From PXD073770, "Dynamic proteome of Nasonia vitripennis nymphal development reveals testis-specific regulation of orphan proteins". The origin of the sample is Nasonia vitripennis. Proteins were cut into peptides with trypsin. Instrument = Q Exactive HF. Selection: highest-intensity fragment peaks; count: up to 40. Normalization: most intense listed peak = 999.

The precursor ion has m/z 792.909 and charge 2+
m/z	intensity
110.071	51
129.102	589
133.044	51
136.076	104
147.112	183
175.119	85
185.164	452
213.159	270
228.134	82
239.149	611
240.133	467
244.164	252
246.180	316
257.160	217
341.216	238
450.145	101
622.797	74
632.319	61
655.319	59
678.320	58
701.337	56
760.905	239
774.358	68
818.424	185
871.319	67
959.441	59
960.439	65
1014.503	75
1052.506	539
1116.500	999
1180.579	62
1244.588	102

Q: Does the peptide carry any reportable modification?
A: Yes. Modification list: oxidation on M10.

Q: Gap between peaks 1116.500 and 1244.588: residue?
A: gap=128.088; residue=lysine (K); residue mass=128.095

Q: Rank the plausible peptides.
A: LVQKPNSYFM[+15.9949]DVK - very high, 99%

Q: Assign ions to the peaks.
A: y1-H2O 129.102, imm. Y 136.076, y1 147.112, a2 185.164, b2 213.159, internal VQ 228.134, y2 246.180, internal QK 257.160, b3 341.216, y10++ 622.797, y11-NH3++ 678.320, prec-CH4SO++ 760.905, y9 1116.500, y10 1244.588